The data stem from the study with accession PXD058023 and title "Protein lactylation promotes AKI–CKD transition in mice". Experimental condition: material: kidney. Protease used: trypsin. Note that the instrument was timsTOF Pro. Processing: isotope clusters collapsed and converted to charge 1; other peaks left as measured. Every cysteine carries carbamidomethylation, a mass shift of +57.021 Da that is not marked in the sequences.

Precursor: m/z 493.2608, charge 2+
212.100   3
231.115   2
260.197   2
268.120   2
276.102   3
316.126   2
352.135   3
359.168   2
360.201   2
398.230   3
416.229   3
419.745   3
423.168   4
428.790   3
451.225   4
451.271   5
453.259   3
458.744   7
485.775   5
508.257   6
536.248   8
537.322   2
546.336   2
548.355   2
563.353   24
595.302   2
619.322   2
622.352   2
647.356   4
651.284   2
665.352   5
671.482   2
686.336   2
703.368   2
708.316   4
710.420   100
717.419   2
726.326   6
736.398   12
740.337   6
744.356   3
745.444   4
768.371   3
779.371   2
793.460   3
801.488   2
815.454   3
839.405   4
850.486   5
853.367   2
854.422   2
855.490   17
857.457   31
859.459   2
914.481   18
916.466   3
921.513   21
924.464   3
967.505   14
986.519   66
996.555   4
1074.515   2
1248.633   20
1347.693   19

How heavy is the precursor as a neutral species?
Computed: 984.507 Da. Method: (m/z − 1.00728) × 2.

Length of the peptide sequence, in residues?
8 residues.

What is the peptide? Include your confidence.
1. AGM(+15.99)FLW(+3.99)IK [90%]

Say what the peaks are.
b3-CH4SO	212.100
y2	260.197
b3	276.102
b4-CH4SO	359.168
b4	423.168
a5	508.257
b5	536.248
y4-NH3	546.336
y4	563.353
b6-H2O	708.316
y5	710.420
b6	726.326
y6-CH4SO	793.460
b7	839.405
y6	857.457
y7	914.481